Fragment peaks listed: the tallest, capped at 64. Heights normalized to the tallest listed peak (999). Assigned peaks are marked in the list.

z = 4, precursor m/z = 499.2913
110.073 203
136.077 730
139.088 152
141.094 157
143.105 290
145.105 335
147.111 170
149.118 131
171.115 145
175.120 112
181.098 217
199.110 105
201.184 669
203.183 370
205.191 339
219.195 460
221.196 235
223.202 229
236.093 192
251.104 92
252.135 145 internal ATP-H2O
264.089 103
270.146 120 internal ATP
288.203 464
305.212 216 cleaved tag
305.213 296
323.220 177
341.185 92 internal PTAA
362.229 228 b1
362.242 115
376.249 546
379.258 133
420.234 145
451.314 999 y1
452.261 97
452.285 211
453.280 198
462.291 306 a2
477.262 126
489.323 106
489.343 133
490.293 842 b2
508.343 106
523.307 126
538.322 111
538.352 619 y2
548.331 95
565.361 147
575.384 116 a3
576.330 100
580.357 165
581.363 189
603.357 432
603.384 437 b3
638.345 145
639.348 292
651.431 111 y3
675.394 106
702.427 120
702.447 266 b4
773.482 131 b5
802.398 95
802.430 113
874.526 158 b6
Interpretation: (itraq8)-GQLVATPTAAELSK(itraq8)
Confidence: 0.90
Modifications: an iTRAQ 8-plex tag on the N-terminus and an iTRAQ 8-plex tag on K14 | Explained intensity: 31% | Organism: Felis catus | Neutral mass: 1993.136 Da | Order not fixed by the main ion series: P7-E11

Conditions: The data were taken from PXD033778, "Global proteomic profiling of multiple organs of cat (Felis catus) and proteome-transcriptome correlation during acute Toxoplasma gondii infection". Biological source: Felis catus. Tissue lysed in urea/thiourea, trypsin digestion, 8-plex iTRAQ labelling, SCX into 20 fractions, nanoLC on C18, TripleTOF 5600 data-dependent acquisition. Experimental condition: time: 7 days post-infection. Proteins were proteolysed with trypsin. The data come from TripleTOF 5600.